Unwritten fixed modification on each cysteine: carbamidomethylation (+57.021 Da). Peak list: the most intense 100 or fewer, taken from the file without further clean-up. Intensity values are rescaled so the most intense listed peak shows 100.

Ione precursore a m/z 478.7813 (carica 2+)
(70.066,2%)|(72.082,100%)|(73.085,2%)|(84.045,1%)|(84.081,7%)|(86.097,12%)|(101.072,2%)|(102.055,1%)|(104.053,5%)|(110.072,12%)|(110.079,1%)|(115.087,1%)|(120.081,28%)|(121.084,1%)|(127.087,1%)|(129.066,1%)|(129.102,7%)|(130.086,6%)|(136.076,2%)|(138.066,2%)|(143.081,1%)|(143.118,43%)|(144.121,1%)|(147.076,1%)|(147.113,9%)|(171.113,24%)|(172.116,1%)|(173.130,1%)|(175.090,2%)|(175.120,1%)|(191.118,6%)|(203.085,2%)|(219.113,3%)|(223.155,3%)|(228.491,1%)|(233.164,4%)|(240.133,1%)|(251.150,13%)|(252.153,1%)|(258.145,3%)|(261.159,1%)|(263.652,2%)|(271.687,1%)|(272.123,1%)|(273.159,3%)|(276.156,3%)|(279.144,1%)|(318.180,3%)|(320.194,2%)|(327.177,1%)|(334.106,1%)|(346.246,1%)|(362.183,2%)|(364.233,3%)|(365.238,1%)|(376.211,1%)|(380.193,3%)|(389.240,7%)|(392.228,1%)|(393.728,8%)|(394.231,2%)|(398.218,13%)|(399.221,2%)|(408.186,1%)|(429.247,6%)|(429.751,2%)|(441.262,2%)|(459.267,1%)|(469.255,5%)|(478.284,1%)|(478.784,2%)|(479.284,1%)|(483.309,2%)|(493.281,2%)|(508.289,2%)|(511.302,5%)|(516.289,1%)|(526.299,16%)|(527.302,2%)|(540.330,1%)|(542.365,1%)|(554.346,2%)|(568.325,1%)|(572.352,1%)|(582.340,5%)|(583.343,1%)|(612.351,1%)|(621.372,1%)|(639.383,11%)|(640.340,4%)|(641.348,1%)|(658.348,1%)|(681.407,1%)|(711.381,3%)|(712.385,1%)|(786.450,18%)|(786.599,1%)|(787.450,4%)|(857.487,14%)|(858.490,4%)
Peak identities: 72.082 imm(V); 73.085 imm(V) 13C; 84.045 imm(E-H2O); 84.081 imm(K-NH3); 86.097 imm(L/I); 102.055 imm(E); 110.072 imm(H); 120.081 imm(F); 121.084 imm(F) 13C; 129.102 y1-H2O; 130.086 y1-NH3; 143.118 a2; 144.121 a2 13C; 147.113 y1; 171.113 b2; 172.116 b2 13C; 191.118 int(AF-CO); 219.113 int(AF); 223.155 int(LH-CO); 233.164 int(FL-CO); 251.150 int(LH); 252.153 int(LH) 13C; 258.145 y2-H2O; 261.159 int(FL); 263.652 y4++; 276.156 y2; 318.180 b3; 320.194 y5++; 362.183 int(HLE-H2O); 364.233 int(LHL); 365.238 int(LHL) 13C; 380.193 int(HLE); 389.240 y3; 393.728 y6++; 394.231 y6++ 13C; 398.218 int(FLH); 399.221 int(FLH) 13C; 429.247 y7++; 429.751 y7++ 13C; 469.255 int(AFLH); 478.784 precursor++; 479.284 precursor++ 13C; 508.289 y4-H2O; 511.302 int(FLHL); 526.299 y4; 527.302 y4 13C; 540.330 a5; 568.325 b5; 621.372 y5-H2O; 639.383 y5; 681.407 b6; 786.450 y6; 787.450 y6 13C; 857.487 y7; 858.490 y7 13C
Likeliest peptide: VAFLHLEK (high, 99%)
Modifications: none
Formula: C46H73N11O11
Backbone bonds with an ion: 7 of 7
Species: Caulobacter vibrioides
Neutral mass: 955.548 Da
Residues whose order the peaks leave open: none

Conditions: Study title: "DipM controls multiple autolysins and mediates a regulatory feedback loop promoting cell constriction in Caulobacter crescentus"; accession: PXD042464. The sample was sourced from Caulobacter vibrioides. Sample details: strain: NA1000 derivative; material: cells; extract: anti-FLAG co-immunoprecipitation after formaldehyde crosslinking. Digestion protease: trypsin. Which instrument and fragmentation? Q Exactive Plus and HCD.